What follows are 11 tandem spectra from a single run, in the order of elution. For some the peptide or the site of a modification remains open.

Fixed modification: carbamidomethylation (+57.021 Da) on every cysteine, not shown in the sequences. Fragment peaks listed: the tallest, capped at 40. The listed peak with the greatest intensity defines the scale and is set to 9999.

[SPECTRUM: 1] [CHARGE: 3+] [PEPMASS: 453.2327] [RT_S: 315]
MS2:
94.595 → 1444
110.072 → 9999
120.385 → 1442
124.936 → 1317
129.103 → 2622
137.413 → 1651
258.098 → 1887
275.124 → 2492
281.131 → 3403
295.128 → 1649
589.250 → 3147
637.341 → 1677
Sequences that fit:
1. HHEGQLENHKK as its M+1 isotope, 60%
Peak assignments:
- 110.07: Imm-H
- 589.25: b5
- 129.10: y1-H2O
- 275.12: b2
- 637.34: y5-H2O
- 295.13: b5^2

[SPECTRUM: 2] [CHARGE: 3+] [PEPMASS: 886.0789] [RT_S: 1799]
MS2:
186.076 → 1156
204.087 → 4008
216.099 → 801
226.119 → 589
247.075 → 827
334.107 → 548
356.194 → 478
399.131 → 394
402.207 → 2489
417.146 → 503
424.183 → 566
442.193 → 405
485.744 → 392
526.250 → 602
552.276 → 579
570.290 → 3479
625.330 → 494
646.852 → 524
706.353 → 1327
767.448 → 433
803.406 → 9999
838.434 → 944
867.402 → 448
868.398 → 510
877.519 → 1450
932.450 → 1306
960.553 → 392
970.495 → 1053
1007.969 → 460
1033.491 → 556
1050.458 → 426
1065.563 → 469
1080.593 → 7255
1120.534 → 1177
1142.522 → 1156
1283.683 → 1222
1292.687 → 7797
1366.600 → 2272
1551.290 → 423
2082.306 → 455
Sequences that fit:
1. GVSQPSSPISNHDDYTPTTTPPNDK as its M+1 isotope, 60%
Peak assignments:
- 570.29: y5
- 1142.52: y21^2
- 970.50: y9
- 226.12: b3-H2O
- 552.28: y5-H2O
- 485.74: y9^2

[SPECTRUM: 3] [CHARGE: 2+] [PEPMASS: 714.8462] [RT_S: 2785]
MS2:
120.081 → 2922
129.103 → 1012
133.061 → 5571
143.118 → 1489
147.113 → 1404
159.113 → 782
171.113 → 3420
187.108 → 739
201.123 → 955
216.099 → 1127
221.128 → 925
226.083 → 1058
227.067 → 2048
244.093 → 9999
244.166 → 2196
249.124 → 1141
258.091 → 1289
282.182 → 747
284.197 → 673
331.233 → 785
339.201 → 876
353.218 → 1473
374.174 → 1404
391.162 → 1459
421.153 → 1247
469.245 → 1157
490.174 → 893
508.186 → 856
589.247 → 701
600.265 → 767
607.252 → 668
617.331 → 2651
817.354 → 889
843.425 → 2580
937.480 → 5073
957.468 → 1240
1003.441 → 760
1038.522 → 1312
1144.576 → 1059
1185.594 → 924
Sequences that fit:
1. N(deam)QFTPCYSVLAK, 70%
2. NQ(deam)FTPCYSVLAK, 15%
Peak assignments, taking the likeliest candidate:
- 244.09: b2
- 937.48: y8
- 120.08: Imm-F
- 227.07: b2-NH3
- 391.16: b3
- 147.11: y1
- 1038.52: y9
- 258.09: int(PC)
- 421.15: int(PCY)
- 469.25: y8^2
- 249.12: int(FT)
- 216.10: a2
- 226.08: b2-H2O
- 129.10: y1-H2O
- 201.12: y2-NH3
- 221.13: int(FT-CO)
- 1185.59: y10
- 508.19: int(PCYS)
- 331.23: y3
- 159.11: int(SV-CO)
- 187.11: int(SV)
- 284.20: int(VLA)
- 607.25: int(PCYSV)

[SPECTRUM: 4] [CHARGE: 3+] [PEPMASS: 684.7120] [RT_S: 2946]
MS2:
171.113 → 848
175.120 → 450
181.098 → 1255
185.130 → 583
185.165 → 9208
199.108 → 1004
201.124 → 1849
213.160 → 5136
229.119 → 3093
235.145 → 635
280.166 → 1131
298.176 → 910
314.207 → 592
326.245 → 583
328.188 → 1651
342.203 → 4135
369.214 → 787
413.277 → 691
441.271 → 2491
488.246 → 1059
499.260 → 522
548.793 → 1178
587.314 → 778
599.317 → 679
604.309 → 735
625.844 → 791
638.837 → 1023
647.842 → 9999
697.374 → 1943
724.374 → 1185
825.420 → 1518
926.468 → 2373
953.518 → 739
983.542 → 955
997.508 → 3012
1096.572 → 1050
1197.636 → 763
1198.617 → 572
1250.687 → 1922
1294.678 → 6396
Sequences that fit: none found

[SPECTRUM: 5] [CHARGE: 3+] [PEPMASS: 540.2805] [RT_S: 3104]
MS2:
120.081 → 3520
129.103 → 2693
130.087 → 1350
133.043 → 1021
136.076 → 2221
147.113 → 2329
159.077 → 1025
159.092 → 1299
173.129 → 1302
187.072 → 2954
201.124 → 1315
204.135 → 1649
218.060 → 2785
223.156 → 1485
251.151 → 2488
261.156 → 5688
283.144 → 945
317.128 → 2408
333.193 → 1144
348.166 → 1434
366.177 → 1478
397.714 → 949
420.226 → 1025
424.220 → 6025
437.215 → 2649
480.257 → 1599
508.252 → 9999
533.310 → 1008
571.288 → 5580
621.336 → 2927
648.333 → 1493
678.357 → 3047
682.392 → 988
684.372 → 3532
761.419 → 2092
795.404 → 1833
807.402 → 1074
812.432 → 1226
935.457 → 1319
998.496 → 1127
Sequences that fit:
1. HLDAALGEQLFYGGK, 99%
Peak assignments:
- 508.25: b5
- 424.22: y4
- 261.16: y3
- 571.29: y5
- 684.37: y6
- 120.08: Imm-F
- 678.36: b7
- 187.07: int(DA)
- 621.34: b6
- 129.10: y1-H2O
- 437.22: b4
- 251.15: b2
- 147.11: y1
- 136.08: Imm-Y
- 795.40: y7-NH3
- 204.14: y2
- 480.26: a5
- 223.16: a2
- 366.18: b3
- 348.17: b3-H2O
- 130.09: y1-NH3
- 935.46: b9
- 812.43: y7
- 998.50: y9
- 807.40: b8
- 159.08: int(DA-CO)

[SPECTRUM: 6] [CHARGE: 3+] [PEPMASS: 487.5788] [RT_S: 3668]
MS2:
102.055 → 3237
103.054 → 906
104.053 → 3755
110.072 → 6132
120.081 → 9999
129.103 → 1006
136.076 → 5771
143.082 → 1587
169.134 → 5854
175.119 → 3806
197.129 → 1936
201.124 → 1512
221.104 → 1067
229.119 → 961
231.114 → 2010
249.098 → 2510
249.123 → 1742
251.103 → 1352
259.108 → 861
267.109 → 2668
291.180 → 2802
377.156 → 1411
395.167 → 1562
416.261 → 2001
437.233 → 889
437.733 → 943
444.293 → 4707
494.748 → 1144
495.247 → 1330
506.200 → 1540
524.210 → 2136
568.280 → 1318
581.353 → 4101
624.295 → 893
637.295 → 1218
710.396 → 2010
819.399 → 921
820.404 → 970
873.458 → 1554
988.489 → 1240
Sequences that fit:
1. PVEFDYEHGLVR, 99%
Peak assignments:
- 120.08: Imm-F
- 110.07: Imm-H
- 169.13: a2
- 136.08: Imm-Y
- 444.29: y4
- 581.35: y5
- 175.12: y1
- 102.06: Imm-E
- 291.18: y5^2
- 267.11: int(EH)
- 249.10: int(EH-H2O)
- 710.40: y6
- 197.13: b2
- 873.46: y7
- 201.12: int(VE-CO)
- 495.25: y8^2+i
- 568.28: y9^2
- 988.49: y8
- 494.75: y8^2
- 229.12: int(VE)
- 437.73: y7^2+i
- 624.30: y10-NH3^2
- 437.23: y7^2

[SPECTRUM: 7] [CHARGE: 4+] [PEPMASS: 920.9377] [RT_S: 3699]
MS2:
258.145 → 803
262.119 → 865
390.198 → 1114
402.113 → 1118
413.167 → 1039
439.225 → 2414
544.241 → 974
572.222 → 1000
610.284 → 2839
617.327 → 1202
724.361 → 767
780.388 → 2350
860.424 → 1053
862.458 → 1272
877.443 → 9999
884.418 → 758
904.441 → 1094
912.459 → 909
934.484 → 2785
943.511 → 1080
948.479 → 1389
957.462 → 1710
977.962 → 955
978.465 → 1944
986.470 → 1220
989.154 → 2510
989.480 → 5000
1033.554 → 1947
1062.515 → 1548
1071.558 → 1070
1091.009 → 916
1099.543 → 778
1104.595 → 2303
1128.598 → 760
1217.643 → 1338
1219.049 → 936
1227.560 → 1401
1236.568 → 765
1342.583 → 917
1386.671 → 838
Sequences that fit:
1. QADFVFVSHANAVHAFTEPEADSFNAPGIGYNEK as its M+1 isotope, 60%
Peak assignments:
- 877.44: y8
- 610.28: y5
- 439.23: y8^2
- 780.39: y7
- 978.47: b18-NH3^2+i
- 1062.52: y10
- 1227.56: b23-NH3^2
- 948.48: y9
- 986.47: b18^2
- 390.20: y3
- 860.42: y8-NH3
- 413.17: int(PEAD)
- 544.24: b5-NH3
- 977.96: b18-NH3^2
- 1091.01: b20-NH3^2
- 262.12: int(FN)
- 1386.67: b13
- 258.15: y2-H2O

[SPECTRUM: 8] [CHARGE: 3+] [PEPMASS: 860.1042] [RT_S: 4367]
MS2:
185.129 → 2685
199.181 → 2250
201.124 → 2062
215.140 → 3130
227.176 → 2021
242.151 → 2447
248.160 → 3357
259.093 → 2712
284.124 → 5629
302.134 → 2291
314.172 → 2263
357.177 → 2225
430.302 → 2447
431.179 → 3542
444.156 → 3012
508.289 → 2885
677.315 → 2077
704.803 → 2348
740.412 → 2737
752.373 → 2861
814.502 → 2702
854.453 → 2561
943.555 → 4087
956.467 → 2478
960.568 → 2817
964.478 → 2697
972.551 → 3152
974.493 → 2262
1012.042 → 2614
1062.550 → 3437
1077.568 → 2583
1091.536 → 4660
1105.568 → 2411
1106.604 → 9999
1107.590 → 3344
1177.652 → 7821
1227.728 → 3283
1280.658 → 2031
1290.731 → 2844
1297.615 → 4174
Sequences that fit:
1. PGECLWEGVAHDGPIGGLTLSALTK, 90%
Peak assignments:
- 284.12: b3
- 943.56: y10-NH3
- 248.16: y2
- 1227.73: y13
- 444.16: b4
- 960.57: y10
- 740.41: y15^2
- 704.80: b13^2
- 357.18: int(EGVA)

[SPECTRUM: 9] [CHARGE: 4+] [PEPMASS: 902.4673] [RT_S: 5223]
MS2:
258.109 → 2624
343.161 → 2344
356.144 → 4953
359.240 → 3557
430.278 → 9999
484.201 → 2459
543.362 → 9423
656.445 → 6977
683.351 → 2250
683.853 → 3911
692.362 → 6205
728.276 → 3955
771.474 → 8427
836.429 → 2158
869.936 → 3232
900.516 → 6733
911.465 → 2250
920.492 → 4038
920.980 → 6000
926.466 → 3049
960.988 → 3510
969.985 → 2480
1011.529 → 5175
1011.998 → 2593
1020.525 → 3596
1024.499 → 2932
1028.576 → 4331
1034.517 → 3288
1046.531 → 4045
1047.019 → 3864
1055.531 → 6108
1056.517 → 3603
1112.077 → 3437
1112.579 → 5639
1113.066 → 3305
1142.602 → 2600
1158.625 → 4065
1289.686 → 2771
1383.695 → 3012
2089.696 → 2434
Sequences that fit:
1. IDNFWQTAFLNHHLLSTAIPEEQEDLLAALR as its M+1 isotope, 55%
2. IDNFWQTAFLN(deam)HHLLSTAIPEEQEDLLAALR, 25%
3. IDNFWQ(deam)TAFLNHHLLSTAIPEEQEDLLAALR, 5%
Peak assignments, taking the likeliest candidate:
- 430.28: y4
- 543.36: y5
- 771.47: y7
- 656.45: y6
- 900.52: y8
- 692.36: y12^2
- 1055.53: b18^2
- 1112.58: b19^2+i
- 356.14: int(PEE)
- 1028.58: y9
- 1046.53: b18-H2O^2
- 728.28: int(PEEQED)
- 683.85: y12-NH3^2
- 1047.02: b18-NH3^2
- 359.24: y3
- 1112.08: b19^2
- 258.11: int(EQ)
- 484.20: int(PEEQ)
- 343.16: b3
- 683.35: y12-H2O^2

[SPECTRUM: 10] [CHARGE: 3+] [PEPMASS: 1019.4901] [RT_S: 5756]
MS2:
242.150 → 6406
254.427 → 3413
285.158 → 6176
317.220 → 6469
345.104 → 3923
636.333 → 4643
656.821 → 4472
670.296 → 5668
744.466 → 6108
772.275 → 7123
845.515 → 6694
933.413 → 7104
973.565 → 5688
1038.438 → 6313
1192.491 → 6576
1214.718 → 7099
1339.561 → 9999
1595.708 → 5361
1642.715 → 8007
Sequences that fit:
1. DDNDPSQTFEGENFMILQQTSNILLGK as its M+2 isotope, 85%
Peak assignments:
- 772.28: b7
- 1214.72: y11
- 845.52: y8
- 317.22: y3
- 744.47: y7
- 973.57: y9
- 345.10: b3

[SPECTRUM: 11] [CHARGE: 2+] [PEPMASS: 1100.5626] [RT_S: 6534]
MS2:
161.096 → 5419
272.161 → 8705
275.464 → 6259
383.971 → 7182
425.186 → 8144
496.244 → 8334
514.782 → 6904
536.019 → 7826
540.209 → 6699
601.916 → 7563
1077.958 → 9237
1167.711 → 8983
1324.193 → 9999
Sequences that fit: unassigned

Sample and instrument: Peptides were generated by digestion with trypsin. Fragmentation was carried out by HCD.